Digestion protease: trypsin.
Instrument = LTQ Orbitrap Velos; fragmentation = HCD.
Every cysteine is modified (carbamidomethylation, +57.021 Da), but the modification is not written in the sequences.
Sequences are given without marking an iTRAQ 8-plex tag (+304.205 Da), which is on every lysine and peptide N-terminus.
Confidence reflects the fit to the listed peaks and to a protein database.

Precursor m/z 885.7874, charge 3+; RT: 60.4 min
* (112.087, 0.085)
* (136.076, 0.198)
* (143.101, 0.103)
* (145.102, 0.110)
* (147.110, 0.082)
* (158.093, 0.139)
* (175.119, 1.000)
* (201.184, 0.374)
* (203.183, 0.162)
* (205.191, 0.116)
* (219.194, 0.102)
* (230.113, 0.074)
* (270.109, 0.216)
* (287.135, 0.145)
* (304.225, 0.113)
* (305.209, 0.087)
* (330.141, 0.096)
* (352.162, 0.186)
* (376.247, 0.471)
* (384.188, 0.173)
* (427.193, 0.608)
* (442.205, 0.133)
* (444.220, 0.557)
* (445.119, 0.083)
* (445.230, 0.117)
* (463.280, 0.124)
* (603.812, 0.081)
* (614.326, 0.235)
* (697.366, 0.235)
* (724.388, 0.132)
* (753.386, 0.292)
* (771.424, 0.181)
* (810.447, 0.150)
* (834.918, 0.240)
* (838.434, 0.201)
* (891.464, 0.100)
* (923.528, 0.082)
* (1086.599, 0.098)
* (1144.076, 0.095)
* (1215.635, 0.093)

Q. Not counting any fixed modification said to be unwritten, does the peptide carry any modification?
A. Yes, record oxidation on M15.

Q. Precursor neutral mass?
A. It comes to 2654.340 Da, via (m/z − 1.00728) × 3.

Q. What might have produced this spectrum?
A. ASFNNPDRAVEYLLM[+15.9949]GIPGDR (99%)

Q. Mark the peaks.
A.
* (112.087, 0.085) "R-NH3 immonium"
* (136.076, 0.198) "Y immonium"
* (143.101, 0.103) "?"
* (145.102, 0.110) "?"
* (147.110, 0.082) "?"
* (158.093, 0.139) "y1-NH3"
* (175.119, 1.000) "y1"
* (201.184, 0.374) "?"
* (203.183, 0.162) "?"
* (205.191, 0.116) "?"
* (219.194, 0.102) "?"
* (230.113, 0.074) "?"
* (270.109, 0.216) "int(PGD)"
* (287.135, 0.145) "?"
* (304.225, 0.113) "?"
* (305.209, 0.087) "whole tag"
* (330.141, 0.096) "y3-NH3"
* (352.162, 0.186) "?"
* (376.247, 0.471) "b1"
* (384.188, 0.173) "?"
* (427.193, 0.608) "y4-NH3"
* (442.205, 0.133) "?"
* (444.220, 0.557) "y4"
* (445.119, 0.083) "?"
* (445.230, 0.117) "y4 iso1"
* (463.280, 0.124) "b2"
* (603.812, 0.081) "b8^2+"
* (614.326, 0.235) "y6"
* (697.366, 0.235) "y7-CH4SO"
* (724.388, 0.132) "b4"
* (753.386, 0.292) "b11^2+"
* (771.424, 0.181) "?"
* (810.447, 0.150) "a5"
* (834.918, 0.240) "b12^2+"
* (838.434, 0.201) "b5"
* (891.464, 0.100) "b13^2+"
* (923.528, 0.082) "y9-CH4SO"
* (1086.599, 0.098) "y10-CH4SO"
* (1144.076, 0.095) "?"
* (1215.635, 0.093) "y11-CH4SO"

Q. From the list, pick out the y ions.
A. y1, y4 and y6.

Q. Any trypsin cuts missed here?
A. It contains 1, located after R8.